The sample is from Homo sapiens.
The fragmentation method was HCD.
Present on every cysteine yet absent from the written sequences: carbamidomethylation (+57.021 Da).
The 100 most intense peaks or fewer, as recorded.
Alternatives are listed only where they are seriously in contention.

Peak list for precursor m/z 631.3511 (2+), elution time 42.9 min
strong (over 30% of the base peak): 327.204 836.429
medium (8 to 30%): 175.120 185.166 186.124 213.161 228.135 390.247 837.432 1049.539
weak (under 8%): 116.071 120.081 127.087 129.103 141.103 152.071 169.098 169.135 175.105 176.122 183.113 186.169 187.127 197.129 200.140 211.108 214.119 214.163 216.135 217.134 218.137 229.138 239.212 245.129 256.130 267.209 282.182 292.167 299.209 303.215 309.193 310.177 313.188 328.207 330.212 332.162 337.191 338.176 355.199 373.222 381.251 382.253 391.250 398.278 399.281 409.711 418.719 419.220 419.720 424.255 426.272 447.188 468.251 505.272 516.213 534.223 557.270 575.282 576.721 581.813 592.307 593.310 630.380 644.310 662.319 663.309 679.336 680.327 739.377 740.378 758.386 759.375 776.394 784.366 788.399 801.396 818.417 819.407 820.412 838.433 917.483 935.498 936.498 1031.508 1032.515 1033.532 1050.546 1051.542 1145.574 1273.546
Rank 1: VLNVPFSDSKR
Est. probability: 0.99
Modifications: none
Elemental formula: C56H92N16O17
Calculated monoisotopic mass: 1260.6826 Da
Precursor mass error: +4.0 ppm
Protein: Protein-arginine deiminase type-1 (PADI1, Q9ULC6)
Taxon: Homo sapiens
Neutral mass: 1260.688 Da
Order not fixed by the main ion series: none
Ions assigned:
y1 +R: 175.120
y2 +K: 303.215
y3 +S: 390.247
y4 +D: 505.272
y5 +S: 592.307
y6 +F: 739.377
y7 +P: 836.429
y7++: 418.719
y8 +V: 935.498
y8++: 468.251
y9 +N: 1049.539
y10++ +L: 581.813
b2 +VL: 213.161
b3 +N: 327.204
b4 +V: 426.272
y3-NH3: 373.222
y5-NH3: 575.282
y7-H2O: 818.417
y7-NH3: 819.407
y7-H2O++: 409.711
y8-H2O: 917.483
y9-NH3: 1032.515
b3-H2O: 309.193
b3-NH3: 310.177
a2: 185.166
a3: 299.209
a4: 398.278
VP-CO internal: 169.135
NV-CO internal: 186.124
VP internal: 197.129
LN-CO internal: 200.140
NV internal: 214.119
SK internal: 216.135
PF-CO internal: 217.134
LN internal: 228.135
PF internal: 245.129
PFS internal: 332.162
LNVP internal: 424.255
PFSD internal: 447.188
PFSDS internal: 534.223
PFSDSK internal: 662.319
imm(F): 120.081
y1 13C: 176.122
a2 13C: 186.169
NV-CO internal 13C: 187.127
b2 13C: 214.163
PF-CO internal 13C: 218.137
LN internal 13C: 229.138
b3 13C: 328.207
y3 13C: 391.250
a4 13C: 399.281
y7++ 13C: 419.220
y7++ 13C2: 419.720
y5 13C: 593.310
y6 13C: 740.378
y7-NH3 13C: 820.412
y7 13C: 837.432
y7 13C2: 838.433
y8 13C: 936.498
y9 13C: 1050.546
y9 13C2: 1051.542